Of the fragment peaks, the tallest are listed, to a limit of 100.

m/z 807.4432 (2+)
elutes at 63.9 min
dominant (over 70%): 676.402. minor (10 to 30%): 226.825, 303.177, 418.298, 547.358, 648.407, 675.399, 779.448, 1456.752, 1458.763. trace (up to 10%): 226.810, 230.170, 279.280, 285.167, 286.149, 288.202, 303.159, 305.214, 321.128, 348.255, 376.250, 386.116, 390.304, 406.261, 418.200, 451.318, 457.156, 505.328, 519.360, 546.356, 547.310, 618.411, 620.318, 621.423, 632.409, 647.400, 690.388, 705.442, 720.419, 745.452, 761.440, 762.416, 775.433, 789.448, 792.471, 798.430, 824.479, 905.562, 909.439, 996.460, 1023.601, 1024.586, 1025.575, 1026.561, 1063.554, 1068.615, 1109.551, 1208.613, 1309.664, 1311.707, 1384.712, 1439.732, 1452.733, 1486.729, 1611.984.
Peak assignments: {"303.177": "y2", "418.200": "y3", "909.439": "y7", "996.460": "y8", "1109.551": "y9", "1208.613": "y10", "406.261": "b1", "505.328": "b2", "618.411": "b3", "705.442": "b4", "792.471": "b5", "905.562": "b6", "1068.615": "b7", "1311.707": "b9", "285.167": "y2-H2O", "286.149": "y2-NH3", "798.430": "prec-H2O++", "305.214": "cleaved tag"}
Best candidate: [TMTpro]-TVLSSIYQDQR
Assignment confidence: probable
Modifications: a TMTpro tag on the N-terminus
Chemical formula: C64[13C]7H117N17[15N]2O23
Calculated mass: 1612.8745 Da
Error: -1.7 ppm
Intensity explained: 17%
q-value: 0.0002
Neutral mass: 1612.872 Da

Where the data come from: enzyme=trypsin. The instrument in this experiment was Orbitrap Fusion Lumos.